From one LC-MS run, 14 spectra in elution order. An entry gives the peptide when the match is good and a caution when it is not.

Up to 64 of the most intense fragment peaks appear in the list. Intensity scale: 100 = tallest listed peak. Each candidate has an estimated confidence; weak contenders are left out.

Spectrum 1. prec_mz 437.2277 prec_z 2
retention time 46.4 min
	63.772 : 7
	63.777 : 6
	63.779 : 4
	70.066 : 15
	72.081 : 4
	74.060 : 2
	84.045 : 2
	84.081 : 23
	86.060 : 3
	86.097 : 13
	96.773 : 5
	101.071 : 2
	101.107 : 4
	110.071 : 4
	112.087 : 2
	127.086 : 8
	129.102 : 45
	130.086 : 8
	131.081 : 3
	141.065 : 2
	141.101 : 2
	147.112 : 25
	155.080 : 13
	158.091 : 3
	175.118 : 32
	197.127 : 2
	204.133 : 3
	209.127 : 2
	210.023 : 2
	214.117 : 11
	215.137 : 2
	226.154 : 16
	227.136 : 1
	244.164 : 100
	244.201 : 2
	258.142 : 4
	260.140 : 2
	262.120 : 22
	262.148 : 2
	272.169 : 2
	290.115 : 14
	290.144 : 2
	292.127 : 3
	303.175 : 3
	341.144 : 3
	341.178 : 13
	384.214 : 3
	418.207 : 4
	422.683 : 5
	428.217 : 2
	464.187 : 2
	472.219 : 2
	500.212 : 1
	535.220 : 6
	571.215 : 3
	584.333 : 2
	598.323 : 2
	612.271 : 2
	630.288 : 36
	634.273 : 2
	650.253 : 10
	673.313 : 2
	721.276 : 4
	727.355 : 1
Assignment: no confident match

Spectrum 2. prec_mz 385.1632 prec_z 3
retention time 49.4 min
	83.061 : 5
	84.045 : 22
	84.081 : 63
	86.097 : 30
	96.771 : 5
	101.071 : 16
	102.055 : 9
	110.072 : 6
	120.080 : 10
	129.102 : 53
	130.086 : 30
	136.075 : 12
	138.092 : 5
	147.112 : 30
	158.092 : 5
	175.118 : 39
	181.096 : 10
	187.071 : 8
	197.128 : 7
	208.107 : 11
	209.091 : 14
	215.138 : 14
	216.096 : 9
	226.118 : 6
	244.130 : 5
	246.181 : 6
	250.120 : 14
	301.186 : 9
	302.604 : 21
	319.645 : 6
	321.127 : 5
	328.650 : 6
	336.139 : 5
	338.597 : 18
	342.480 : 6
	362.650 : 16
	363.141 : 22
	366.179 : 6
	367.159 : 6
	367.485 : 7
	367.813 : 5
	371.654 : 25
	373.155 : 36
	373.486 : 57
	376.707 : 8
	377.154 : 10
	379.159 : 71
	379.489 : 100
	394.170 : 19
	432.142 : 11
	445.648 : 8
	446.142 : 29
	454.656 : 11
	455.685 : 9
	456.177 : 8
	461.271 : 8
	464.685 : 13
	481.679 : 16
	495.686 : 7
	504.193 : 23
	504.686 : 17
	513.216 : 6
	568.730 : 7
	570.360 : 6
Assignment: QPGEAGDSQVK, carrying a calcium ion in place of two protons (+37.947 Da) at an undetermined site (0.90)
Assigned peaks: parent-NH3 3+ 379.489 | parent-H2O 3+ 379.159 | imm. K-NH3 84.081 | y1-H2O 129.102 | y1-NH3 130.086 | y1 147.112 | y7 2+ 371.654 | imm. E-H2O 84.045 | y7-NH3 2+ 363.141 | b4-H2O 394.170 | a1 101.071 | y7-H2O 2+ 362.650 | b2-NH3 209.091 | y9 2+ 464.685 | b2-H2O 208.107 | y9-H2O 2+ 455.685 | imm. E 102.055 | y9-NH3 2+ 456.177 | y4 461.271 | y2 246.181 | y10 3+ 342.480 | b2 226.118 | y10 2+ 513.216 | y6 2+ 336.139

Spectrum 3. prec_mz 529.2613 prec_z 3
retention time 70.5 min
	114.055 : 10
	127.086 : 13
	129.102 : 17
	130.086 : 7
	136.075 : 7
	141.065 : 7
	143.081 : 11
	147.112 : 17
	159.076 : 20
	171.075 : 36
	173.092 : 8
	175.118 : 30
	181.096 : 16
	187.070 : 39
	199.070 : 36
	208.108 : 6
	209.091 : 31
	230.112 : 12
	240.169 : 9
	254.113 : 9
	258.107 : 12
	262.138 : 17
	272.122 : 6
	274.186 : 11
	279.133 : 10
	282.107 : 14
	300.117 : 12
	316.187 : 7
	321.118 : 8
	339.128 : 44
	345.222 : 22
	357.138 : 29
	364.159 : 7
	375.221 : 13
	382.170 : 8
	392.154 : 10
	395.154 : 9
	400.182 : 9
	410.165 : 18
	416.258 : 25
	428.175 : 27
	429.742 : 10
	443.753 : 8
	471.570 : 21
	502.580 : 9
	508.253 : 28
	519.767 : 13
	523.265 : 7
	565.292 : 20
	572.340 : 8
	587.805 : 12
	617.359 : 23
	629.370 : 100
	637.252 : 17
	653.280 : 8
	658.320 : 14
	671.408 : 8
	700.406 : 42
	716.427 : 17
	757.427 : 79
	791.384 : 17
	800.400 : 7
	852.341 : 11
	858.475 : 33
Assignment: QPGEAGDSQVK[Glutaryl]IDK (0.40)
Assigned peaks: b2-NH3 209.091 | y4 617.359 | b7-H2O 637.252 | y1-H2O 129.102 | y2 262.138 | y1 147.112 | y5 716.427 | y3 375.221 | y10 2+ 587.805 | b9-H2O 852.341 | b4-NH3 395.154 | y1-NH3 130.086 | parent-H2O 3+ 523.265 | b2-H2O 208.108

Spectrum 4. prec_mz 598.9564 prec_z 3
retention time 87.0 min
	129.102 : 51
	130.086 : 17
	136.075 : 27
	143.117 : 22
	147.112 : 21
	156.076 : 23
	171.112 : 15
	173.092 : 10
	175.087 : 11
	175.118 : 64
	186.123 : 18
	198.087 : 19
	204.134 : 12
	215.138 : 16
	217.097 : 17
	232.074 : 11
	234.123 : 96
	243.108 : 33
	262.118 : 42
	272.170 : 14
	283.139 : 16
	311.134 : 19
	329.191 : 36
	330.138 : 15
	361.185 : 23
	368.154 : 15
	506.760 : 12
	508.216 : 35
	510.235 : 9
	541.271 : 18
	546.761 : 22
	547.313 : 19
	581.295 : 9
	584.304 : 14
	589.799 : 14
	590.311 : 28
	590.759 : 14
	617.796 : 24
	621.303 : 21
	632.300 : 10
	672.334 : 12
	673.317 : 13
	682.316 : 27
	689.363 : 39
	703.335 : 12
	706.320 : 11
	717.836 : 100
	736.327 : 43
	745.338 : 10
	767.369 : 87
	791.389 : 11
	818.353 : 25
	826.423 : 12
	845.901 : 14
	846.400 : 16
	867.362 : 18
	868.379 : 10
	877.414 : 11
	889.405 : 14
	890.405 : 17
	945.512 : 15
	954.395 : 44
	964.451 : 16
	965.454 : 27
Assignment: NFVAEC[Carbamidomethyl]EAGKPEMK[Carbamidomethyl]K (0.45); or NFVAEC[Carbamidomethyl]EAGKPEM[Carbamidomethyl]KK (0.15); or NFVAEC[Carbamidomethyl]EAGKPE[Carbamidomethyl]MKK (0.10)
These differ only in where the modification sits.
Assigned peaks for the leading candidate: y12 2+ 717.836 | a2 234.123 | y13 2+ 767.369 | y1-H2O 129.102 | b2 262.118 | y5 689.363 | y11 2+ 682.316 | y10 2+ 617.796 | b3 361.185 | y1 147.112 | y1-NH3 130.086 | y8 945.512 | y11-H2O 2+ 673.317 | y5-NH3 672.334

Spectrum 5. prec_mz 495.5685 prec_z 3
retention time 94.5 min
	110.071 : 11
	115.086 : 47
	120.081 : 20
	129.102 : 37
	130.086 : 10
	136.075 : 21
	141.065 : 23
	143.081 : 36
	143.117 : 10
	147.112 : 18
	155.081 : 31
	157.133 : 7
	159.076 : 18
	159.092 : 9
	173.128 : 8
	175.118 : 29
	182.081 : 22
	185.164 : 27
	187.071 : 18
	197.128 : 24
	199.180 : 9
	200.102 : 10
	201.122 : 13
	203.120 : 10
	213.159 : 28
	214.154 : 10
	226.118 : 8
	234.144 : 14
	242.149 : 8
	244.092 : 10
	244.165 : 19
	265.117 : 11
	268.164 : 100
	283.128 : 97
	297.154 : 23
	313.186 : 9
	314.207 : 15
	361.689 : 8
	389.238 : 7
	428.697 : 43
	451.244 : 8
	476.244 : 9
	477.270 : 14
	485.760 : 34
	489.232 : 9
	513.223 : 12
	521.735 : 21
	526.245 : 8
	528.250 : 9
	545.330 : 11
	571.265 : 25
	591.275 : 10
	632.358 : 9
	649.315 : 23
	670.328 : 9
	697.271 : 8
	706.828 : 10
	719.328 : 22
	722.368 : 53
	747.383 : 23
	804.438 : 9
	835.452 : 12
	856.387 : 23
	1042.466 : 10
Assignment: ADGVVWHQDTAER at M+1 (0.99)
Share of listed intensity explained: 25%
Bond coverage: 10 of 12
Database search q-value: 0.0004
Order taken from the database: T10-E12
Assigned peaks: y7 2+ 428.697 | y1 175.118 | y9 2+ 571.265 | y11 2+ 649.315 | y7 856.387 | y6 719.328 | y8 2+ 521.735 | b2 187.071 | a2 159.076 | y8-NH3 2+ 513.223 | imm. H 110.071 | y5 591.275 | y8 1042.466 | b3 244.092 | y12 2+ 706.828 | y4 476.244 | parent-H2O 3+ 489.232 | imm. W 159.092

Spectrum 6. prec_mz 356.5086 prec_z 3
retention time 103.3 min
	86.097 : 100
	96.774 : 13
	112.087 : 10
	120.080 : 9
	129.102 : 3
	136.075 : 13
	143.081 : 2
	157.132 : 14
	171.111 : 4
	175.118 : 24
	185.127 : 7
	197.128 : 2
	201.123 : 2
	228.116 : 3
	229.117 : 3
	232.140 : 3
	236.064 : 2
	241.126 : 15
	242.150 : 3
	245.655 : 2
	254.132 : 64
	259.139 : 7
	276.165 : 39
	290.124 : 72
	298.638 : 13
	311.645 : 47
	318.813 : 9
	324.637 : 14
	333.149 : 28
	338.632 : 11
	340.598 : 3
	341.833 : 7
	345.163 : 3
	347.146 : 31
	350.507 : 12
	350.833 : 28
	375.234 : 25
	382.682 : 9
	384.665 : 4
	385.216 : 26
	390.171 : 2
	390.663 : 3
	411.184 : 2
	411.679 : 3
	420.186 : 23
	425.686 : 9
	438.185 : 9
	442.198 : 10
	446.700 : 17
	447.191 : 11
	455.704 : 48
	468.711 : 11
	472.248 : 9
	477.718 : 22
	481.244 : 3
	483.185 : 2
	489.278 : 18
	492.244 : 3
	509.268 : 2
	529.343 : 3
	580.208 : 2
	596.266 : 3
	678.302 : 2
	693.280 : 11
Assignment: LAAGLDNVTR, carrying a calcium ion in place of two protons (+37.947 Da) at an undetermined site (0.90)
Assigned peaks: imm. L/I 86.097 | y2 276.165 | parent-NH3 3+ 350.833 | y3 375.234 | y1 175.118 | y9 2+ 477.718 | y4 489.278 | a2 157.132 | parent-H2O 3+ 350.507 | b7 693.280 | y9-H2O 2+ 468.711 | imm. R-NH3 112.087 | y8 2+ 442.198 | y9 3+ 318.813 | y4-NH3 472.248 | b2 185.127 | y2-NH3 259.139 | int(AGL) 242.150

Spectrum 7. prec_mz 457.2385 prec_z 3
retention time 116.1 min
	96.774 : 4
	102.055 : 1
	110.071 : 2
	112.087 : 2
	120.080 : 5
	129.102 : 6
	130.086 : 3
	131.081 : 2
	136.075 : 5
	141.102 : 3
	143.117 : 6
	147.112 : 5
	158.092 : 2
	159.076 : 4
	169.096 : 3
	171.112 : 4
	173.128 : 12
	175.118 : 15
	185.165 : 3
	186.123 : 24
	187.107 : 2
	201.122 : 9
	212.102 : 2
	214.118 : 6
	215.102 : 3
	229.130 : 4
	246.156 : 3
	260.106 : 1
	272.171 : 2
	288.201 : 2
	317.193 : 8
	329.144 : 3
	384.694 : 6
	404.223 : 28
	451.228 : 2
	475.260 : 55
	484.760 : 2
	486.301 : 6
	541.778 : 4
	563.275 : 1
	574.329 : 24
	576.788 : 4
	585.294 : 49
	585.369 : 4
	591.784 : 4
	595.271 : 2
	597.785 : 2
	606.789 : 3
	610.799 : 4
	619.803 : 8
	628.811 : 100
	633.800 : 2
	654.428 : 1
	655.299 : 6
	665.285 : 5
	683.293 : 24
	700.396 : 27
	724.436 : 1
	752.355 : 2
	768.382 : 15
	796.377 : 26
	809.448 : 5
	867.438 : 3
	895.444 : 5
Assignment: [Carbamidomethyl]-VQPGDTLGDIAAR (0.40)
Assigned peaks: y6-NH3 585.294 | b7 768.382 | y1 175.118 | y3 317.193 | b6 655.299 | a1 129.102 | y2-NH3 229.130 | y2 246.156 | y1-NH3 158.092 | parent-H2O 3+ 451.228 | imm. R-NH3 112.087

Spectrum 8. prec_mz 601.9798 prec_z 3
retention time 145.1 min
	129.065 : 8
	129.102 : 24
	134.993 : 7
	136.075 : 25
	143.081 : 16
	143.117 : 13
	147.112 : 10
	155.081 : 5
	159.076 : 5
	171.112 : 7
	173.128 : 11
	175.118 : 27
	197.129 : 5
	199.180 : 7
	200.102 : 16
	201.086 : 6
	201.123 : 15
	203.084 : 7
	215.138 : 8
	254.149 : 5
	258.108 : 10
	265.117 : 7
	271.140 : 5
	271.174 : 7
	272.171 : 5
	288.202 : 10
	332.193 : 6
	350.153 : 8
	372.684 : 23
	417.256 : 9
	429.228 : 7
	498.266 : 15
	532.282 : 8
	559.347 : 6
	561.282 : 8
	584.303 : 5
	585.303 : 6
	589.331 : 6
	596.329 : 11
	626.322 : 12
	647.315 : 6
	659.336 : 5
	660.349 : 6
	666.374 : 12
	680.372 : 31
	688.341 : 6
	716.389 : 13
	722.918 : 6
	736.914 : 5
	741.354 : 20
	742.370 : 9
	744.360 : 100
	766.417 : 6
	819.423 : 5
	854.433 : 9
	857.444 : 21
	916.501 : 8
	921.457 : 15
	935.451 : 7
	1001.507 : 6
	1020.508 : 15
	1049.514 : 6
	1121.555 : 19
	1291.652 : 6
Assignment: AAGAELGITYLPDDK[Carbamidomethyl]GR (0.70)
Assigned peaks: y6 744.360 | y1 175.118 | imm. Y 136.075 | y6 2+ 372.684 | y7 857.444 | y9 1121.555 | b2 143.081 | b3 200.102 | y8 1020.508 | int(LG-CO) 143.117 | int(GAE) 258.108 | y3 417.256 | y9 2+ 561.282 | int(AG) 129.065 | int(IT) 215.138 | y4 532.282 | int(TY) 265.117 | y7 2+ 429.228 | int(LG) 171.112 | int(AE) 201.086 | y5 647.315 | y11 1291.652 | b4 271.140 | int(IT-H2O) 197.129

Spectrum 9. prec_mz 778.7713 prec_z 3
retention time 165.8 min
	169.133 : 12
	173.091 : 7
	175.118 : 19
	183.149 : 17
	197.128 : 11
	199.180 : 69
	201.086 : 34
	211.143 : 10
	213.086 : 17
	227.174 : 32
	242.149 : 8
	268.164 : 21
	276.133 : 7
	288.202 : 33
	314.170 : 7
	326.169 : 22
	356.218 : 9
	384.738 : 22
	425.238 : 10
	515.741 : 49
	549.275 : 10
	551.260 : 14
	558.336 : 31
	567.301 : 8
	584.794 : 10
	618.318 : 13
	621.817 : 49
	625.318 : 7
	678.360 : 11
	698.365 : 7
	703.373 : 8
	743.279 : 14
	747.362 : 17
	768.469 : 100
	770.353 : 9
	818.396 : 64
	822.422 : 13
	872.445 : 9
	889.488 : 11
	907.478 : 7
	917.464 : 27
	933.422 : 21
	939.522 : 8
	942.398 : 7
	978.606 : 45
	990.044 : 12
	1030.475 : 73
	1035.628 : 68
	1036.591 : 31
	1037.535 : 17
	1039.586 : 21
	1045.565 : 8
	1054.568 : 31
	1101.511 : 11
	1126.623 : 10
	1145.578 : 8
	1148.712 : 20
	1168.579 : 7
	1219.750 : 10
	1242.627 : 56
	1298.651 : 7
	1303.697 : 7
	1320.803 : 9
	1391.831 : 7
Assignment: IIETADQTAATAIGPIPLPTK[Carbamidomethyl]R (0.70)
Assigned peaks: y6 768.469 | a2 199.180 | y9 1035.628 | y8 978.606 | b2 227.174 | y20 2+ 1054.568 | y4 558.336 | y6 2+ 384.738 | int(IGP) 268.164 | y10 1148.712 | y1 175.118 | y19 2+ 990.044 | y11 1219.750 | y12 1320.803 | b3 356.218 | int(AIG) 242.149 | y18 2+ 939.522 | y20-H2O 2+ 1045.565 | b6-H2O 625.318 | b12-H2O 1168.579 | y13 1391.831

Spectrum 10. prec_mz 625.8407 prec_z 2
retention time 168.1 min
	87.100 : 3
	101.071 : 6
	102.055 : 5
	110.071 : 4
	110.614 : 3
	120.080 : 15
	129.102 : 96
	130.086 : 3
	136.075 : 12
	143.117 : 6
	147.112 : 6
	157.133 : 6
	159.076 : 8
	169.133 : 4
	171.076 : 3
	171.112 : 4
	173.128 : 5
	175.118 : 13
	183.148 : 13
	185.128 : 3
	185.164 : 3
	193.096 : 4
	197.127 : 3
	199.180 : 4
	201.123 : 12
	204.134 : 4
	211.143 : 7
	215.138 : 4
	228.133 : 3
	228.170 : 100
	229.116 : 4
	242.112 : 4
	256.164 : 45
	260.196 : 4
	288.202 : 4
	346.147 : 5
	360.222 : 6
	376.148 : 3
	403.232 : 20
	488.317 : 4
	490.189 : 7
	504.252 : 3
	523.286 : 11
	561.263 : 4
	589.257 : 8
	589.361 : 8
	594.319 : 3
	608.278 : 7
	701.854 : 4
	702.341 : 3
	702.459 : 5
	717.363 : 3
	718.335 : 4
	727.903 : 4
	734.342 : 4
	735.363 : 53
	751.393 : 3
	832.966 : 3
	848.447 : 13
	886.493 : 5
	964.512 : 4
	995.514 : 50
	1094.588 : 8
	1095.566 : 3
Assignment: [Carbamidomethyl]-VVFLPDYNVK (0.85)
Share of listed intensity explained: 71%
Bond coverage: 7 of 9
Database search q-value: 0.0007
Order taken from the database: P5-D6, N8-V9
Assigned peaks: a2 228.170 | a1 129.102 | y6 735.363 | y8 995.514 | b2 256.164 | b3 403.232 | imm. F 120.080 | y7 848.447 | int(LP-CO) 183.148 | imm. Y 136.075 | y4 523.286 | int(PDYNV) 589.257 | y9 1094.588 | int(PDYN) 490.189 | int(LP) 211.143 | y1 147.112 | y3 360.222 | y6-NH3 718.335 | int(PDY) 376.148 | y1-NH3 130.086

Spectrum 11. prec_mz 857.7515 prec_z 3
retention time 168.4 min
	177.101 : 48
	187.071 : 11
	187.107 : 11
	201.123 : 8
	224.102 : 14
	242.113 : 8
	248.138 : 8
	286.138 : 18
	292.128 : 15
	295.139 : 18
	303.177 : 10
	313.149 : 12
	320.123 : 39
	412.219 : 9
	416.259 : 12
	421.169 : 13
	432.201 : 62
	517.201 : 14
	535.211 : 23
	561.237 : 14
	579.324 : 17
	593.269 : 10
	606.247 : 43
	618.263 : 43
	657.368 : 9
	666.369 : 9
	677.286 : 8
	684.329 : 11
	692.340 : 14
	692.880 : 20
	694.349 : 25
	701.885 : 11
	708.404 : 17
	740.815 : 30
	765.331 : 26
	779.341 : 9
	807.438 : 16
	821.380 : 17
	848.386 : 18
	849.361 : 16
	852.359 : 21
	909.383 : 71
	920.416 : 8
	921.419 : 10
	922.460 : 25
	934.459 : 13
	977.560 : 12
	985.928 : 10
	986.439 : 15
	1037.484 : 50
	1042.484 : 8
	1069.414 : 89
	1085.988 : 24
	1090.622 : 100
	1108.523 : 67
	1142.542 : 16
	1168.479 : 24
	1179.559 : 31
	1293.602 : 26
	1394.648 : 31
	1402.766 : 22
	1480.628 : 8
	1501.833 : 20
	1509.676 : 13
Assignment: STGVLLHPTALPGSAVC[Carbamidomethyl]GSFGEPC[Carbamidomethyl]R at M+1 (0.99)
Share of listed intensity explained: 48%
Bond coverage: 11 of 24
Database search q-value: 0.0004
Order taken from the database: S1-H7, P8-L11, P12-S14, P23-R25
Assigned peaks: b11 1090.622 | y9 1069.414 | y8 909.383 | y3 432.201 | y5 618.263 | y14 2+ 740.815 | y6 765.331 | y10 1168.479 | y9 2+ 535.211 | b15 1402.766 | y7 852.359 | b16 1501.833 | b15-H2O 2+ 692.880 | b7 708.404 | int(GSF) 292.128 | int(PGS-H2O) 224.102 | y4 561.237 | int(SFGE) 421.169 | int(PGSA) 313.149 | b15 2+ 701.885 | int(GE) 187.071 | b14 2+ 666.369 | b14-H2O 2+ 657.368 | int(PGSAV) 412.219 | int(PGS) 242.113 | y14 1480.628

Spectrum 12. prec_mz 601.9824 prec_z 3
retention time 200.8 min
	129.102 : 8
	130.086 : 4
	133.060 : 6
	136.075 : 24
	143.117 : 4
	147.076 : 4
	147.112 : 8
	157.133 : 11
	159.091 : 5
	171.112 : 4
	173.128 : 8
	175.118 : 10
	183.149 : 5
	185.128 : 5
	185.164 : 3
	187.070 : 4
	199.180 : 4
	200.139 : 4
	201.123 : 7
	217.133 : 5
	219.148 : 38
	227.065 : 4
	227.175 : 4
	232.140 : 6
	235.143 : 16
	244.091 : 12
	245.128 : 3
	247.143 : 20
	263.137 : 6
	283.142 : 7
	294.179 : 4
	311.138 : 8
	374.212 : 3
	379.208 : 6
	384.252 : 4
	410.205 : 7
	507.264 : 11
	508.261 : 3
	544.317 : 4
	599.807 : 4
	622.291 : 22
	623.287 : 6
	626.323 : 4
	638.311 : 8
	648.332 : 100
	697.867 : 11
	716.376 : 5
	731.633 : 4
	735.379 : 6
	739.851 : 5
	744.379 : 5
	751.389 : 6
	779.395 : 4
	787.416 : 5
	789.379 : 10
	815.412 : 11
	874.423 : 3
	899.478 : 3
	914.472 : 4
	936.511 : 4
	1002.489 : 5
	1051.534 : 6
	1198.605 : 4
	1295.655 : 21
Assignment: VFYVPFDK[Carbamidomethyl]LSEQFK (0.90)
Share of listed intensity explained: 61%
Bond coverage: 10 of 13
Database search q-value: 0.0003
Order taken from the database: V1-F2, S10-Q12
Assigned peaks: y10 2+ 648.332 | a2 219.148 | imm. Y 136.075 | y10 1295.655 | b2 247.143 | int(YV-CO) 235.143 | y11 2+ 697.867 | int(FY) 311.138 | int(LS-CO) 173.128 | y1-H2O 129.102 | y5 638.311 | y1 147.112 | b3 410.205 | int(FY-CO) 283.142 | int(LS) 201.123 | b6-H2O 735.379 | y8 1051.534 | y6 751.389 | int(YV) 263.137 | int(PF-CO) 217.133 | y1-NH3 130.086 | y9 1198.605 | y7 936.511 | y2 294.179 | y9 2+ 599.807 | y12 2+ 779.395 | int(PF) 245.128

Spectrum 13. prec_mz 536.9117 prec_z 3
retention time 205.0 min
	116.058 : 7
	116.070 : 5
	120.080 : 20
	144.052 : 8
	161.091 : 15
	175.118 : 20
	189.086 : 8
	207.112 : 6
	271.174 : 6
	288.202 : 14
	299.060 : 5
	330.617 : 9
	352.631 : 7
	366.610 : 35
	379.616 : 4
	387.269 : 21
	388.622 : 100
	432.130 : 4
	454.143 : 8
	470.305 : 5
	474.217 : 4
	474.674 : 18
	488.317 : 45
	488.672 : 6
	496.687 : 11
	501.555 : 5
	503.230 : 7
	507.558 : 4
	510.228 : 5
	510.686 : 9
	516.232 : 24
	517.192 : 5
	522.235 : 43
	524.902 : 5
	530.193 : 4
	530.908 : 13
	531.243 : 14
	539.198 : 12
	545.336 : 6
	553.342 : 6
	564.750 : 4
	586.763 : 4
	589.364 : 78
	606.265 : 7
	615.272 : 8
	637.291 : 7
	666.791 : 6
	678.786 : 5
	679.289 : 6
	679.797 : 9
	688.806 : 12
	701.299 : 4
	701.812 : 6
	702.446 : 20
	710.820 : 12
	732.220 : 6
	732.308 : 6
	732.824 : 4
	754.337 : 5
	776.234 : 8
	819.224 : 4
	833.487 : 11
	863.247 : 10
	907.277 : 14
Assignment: TSFTGEDMLTTVLR with a calcium ion in place of two protons (+37.947 Da); the site is not settled (0.90)
Assigned peaks: y5 589.364 | y4 488.317 | y3 387.269 | imm. F 120.080 | y6 702.446 | y1 175.118 | a2 161.091 | parent-H2O 3+ isotope 531.243 | b8 907.277 | y2 288.202 | parent-H2O 3+ 530.908 | y12 2+ 710.820 | y7 833.487 | b2 189.086 | b7 776.234 | y11 2+ 637.291 | y13 3+ 503.230 | y2-NH3 271.174 | y12-H2O 2+ 701.812 | y4-H2O 470.305 | y13 2+ 754.337 | y10 2+ 586.763 | y12 3+ 474.217

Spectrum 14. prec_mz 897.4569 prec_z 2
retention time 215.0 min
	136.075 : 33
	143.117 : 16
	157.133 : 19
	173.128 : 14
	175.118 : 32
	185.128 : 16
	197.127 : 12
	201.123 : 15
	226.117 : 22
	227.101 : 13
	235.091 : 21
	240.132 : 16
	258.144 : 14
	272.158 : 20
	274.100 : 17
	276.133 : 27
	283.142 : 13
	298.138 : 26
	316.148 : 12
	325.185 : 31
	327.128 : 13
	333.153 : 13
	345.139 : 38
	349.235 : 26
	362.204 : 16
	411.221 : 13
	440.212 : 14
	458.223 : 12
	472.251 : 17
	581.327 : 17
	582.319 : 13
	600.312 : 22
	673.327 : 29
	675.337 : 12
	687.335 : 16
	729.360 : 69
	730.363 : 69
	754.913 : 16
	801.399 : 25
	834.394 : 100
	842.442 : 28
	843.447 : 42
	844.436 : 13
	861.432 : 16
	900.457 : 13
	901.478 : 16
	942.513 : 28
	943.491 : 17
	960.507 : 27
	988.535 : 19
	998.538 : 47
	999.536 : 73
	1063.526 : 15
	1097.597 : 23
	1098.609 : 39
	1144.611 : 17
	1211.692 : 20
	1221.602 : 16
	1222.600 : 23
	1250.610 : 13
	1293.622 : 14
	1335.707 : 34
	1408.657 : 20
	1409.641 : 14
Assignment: GSLFLSQQVPQVFQSE (0.55)
Assigned peaks: y7 834.394 | y3-H2O 345.139 | int(QVP) 325.185 | b9 960.507 | int(PQVFQ) 600.312 | y2 235.091 | int(PQVF) 472.251 | b8 861.432 | b3-H2O 240.132 | b3 258.144

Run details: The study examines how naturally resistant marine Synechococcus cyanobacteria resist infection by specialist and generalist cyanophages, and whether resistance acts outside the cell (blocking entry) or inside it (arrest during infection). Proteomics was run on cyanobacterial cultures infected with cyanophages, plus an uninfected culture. Peptides were generated by digestion with trypsin. Setup: Q Exactive, HCD.